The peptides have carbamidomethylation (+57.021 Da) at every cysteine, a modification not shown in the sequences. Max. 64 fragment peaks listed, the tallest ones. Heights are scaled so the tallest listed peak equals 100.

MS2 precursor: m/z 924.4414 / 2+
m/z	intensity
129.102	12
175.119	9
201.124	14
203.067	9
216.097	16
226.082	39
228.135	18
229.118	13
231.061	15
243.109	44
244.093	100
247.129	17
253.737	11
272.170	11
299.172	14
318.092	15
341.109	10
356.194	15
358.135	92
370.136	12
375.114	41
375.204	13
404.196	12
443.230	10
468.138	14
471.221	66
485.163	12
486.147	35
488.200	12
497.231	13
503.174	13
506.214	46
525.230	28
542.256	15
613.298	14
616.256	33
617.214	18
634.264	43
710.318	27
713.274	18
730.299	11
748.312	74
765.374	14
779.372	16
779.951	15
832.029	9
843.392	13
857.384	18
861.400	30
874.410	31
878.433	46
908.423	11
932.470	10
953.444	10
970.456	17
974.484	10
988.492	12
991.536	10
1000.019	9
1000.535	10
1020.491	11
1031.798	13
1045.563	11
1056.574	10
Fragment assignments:
m/z 247.129: y2 +DL
m/z 506.214: y5 +GSD
m/z 634.264: y6 +Q
m/z 748.312: y7 +N
m/z 861.400: y8 +L
m/z 974.484: y9 +L
m/z 244.093: b2 +NE
m/z 358.135: b3 +N
m/z 471.221: b4 +L
m/z 542.256: b5 +A
m/z 613.298: b6 +A
m/z 874.410: b8 +NF
m/z 229.118: y2-H2O
m/z 488.200: y5-H2O
m/z 616.256: y6-H2O
m/z 730.299: y7-H2O
m/z 843.392: y8-H2O
m/z 226.082: b2-H2O
m/z 341.109: b3-NH3
m/z 525.230: b5-NH3
m/z 710.318: b7-NH3
m/z 857.384: b8-NH3
m/z 970.456: b9-NH3
m/z 216.097: a2
m/z 203.067: internal-SD
m/z 228.135: internal-NL
m/z 231.061: internal-DD
m/z 243.109: internal-NQ
m/z 299.172: internal-NLA
m/z 318.092: internal-SDD
m/z 356.194: internal-LNQ
m/z 375.114: internal-GSDD
m/z 375.204: internal-NFL
m/z 404.196: internal-AANF
Likeliest peptide: NENLAANFLLNQGSDDL (99%)
Mods: none | Molecular formula: C78H122N22O30 | Theoretical neutral mass: 1846.8697 Da | Intensity explained: 70% | Backbone bonds with an ion: 11 of 16 | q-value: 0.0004 | Source protein: UV excision repair protein RAD23 (NEMVEDRAFT_v1g246958, A7SRL4) | Observed mass: 1846.868 Da

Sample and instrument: This one is from Nematostella vectensis. The proteins had been digested by trypsin. The instrument in this experiment was Q Exactive. Fragments with a clear isotope pattern were recalculated as singly charged ions.